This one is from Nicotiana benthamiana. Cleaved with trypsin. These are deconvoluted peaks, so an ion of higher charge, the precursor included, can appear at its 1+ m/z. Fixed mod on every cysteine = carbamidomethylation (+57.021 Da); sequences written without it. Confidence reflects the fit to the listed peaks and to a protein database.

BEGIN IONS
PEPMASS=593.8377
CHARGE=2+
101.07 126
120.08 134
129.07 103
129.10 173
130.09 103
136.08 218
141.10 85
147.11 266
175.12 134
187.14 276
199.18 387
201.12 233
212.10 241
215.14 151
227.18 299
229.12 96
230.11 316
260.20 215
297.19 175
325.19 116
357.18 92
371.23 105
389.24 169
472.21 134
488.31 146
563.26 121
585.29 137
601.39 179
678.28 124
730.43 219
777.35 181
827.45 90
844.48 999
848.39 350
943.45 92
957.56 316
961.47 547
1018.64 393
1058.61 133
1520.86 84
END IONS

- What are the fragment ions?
  844.48 y7, 230.11 b3, 957.56 y8, 187.14 internal TL-CO, 147.11 y1, 212.10 b3-H2O, 201.12 internal VE-CO, 730.43 y6, 260.20 y2, 601.39 y5, 129.10 y1-H2O, 389.24 y3, 215.14 internal TL, 488.31 y4, 1058.61 y9, 101.07 a2, 325.19 b4-H2O, 371.23 y3-H2O, 130.09 y1-NH3, 129.07 b2, 229.12 internal VE, 357.18 internal LNE, 827.45 y7-NH3

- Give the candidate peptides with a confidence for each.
  GATLNELVELK
Confidence in the match: 99%

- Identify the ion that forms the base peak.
  The m/z 844.48 peak is y7, meaning the last 7 residues (NELVELK), charge 1+.

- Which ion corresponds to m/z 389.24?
  The ion y3 gives the peak at m/z 389.24; it corresponds to the last 3 residues (ELK), charge 1+.

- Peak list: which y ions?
  y1, y2, y3, y4, y5, y6, y7, y8 and y9.